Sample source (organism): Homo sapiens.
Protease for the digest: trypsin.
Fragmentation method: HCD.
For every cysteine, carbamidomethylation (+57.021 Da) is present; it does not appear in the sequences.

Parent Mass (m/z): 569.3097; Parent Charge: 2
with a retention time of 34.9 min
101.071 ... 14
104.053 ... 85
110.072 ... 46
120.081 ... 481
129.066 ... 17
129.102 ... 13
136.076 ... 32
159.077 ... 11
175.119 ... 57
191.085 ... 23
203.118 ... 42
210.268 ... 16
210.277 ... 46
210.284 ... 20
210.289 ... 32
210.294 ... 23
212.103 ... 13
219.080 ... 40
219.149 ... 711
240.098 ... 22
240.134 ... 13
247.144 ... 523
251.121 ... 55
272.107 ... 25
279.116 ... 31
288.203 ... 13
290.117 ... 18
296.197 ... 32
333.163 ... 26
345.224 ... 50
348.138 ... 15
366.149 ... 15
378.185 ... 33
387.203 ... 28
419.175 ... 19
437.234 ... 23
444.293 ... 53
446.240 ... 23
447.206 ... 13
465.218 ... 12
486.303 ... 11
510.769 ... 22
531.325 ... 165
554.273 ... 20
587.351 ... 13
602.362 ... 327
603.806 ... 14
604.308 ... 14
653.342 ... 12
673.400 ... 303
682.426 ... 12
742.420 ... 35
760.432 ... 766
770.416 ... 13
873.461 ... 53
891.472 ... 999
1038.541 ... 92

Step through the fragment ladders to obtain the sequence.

With m/z 569.3097 and charge 2+, the precursor has a neutral mass of 1136.605 Da.

Starting from water plus a proton (19.018), the y series reads from the C-terminus:
y1 175.119: +156.101 = R
y2 288.203: +113.084 = L/I
y3 345.224: +57.021 = G
y4 444.293: +99.069 = V
y5 531.325: +87.032 = S
y6 602.362: +71.037 = A
y7 673.400: +71.038 = A
y8 760.432: +87.032 = S
y9 891.472: +131.040 = M
y10 1038.541: +147.069 = F
Gap between the last y ion and the whole peptide (MH+): 99.07 = V

Beginning at a proton (1.007), read the b ions from the N-terminus:
b2 247.144: +246.137 = tentatively F + V, order unknown
b3 378.185: +131.041 = M
b4 465.218: +87.033 = S

The peptide assignment is VFMSAASVGIR, for which the calculated mass is 1136.601 Da. The masses do not tell L from I, so that choice is not read from the ladders.

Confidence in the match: very high
Ion assignments: 104.05: imm(M) | 120.08: imm(F) | 159.08: int. SA | 175.12: y_1 | 191.09: int. MS-CO | 219.08: int. MS | 219.15: a_2 | 247.14: b_2 | 251.12: int. FM-CO | 272.11: int. MSA-H2O | 279.12: int. FM | 288.20: y_2 | 290.12: int. MSA | 345.22: y_3 | 348.14: int. FMS-H2O | 366.15: int. FMS | 378.19: b_3 | 437.23: y_9-H2O^2 | 444.29: y_4 | 446.24: y_9^2 | 447.21: b_4-H2O | 465.22: b_4 | 510.77: y_10-H2O^2 | 531.33: y_5 | 602.36: y_6 | 673.40: y_7 | 742.42: y_8-H2O | 760.43: y_8 | 873.46: y_9-H2O | 891.47: y_9 | 1038.54: y_10